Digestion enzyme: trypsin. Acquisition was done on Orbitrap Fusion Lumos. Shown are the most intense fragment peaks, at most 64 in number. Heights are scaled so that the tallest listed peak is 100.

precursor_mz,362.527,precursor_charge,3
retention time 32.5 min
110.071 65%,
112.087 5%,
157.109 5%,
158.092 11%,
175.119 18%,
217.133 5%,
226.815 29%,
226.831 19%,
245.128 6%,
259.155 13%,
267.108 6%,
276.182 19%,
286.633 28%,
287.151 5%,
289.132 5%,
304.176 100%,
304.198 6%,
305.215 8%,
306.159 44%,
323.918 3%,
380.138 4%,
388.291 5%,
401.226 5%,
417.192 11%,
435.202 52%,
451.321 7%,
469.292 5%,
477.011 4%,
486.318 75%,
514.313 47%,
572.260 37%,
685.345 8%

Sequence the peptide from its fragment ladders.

Precursor m/z 362.527 at 3+ works out to 1084.559 Da neutral mass.

Take water plus a proton (19.018) as the start and read the y series from the C-terminus:
y1 175.119: +156.101 = R
y2 306.159: +131.040 = M
y3 435.202: +129.043 = E
y4 572.260: +137.058 = H
y5 685.345: +113.085 = L/I
End of the y ladder to MH+: 400.22 = a stretch that the mass alone does not identify

b series | from N-terminus | start H+ (1.007):
b2 304.176: +303.169 = a gap, perhaps F + R
b3 401.226: +97.050 = P
b4 514.313: +113.087 = L/I

Sequence with mass gaps: [gap 303.169]PLHEMR. L = Leu or Ile.

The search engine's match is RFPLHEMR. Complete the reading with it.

303.169: RF, 303.170 by calculation
Total: 1084.560 Da calculated, 1084.559 Da from the precursor.

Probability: 99%
Interpreted peaks:
- 110.07: imm(H)
- 112.09: imm(R-NH3)
- 157.11: y1-H2O
- 158.09: y1-NH3
- 175.12: y1
- 217.13: internal-FP-CO
- 245.13: internal-FP
- 267.11: internal-HE
- 276.18: a2
- 286.63: y4²⁺
- 287.15: b2-NH3
- 289.13: y2-NH3
- 304.18: b2
- 306.16: y2
- 401.23: b3
- 417.19: y3-H2O
- 435.20: y3
- 486.32: a4
- 514.31: b4
- 572.26: y4
- 685.35: y5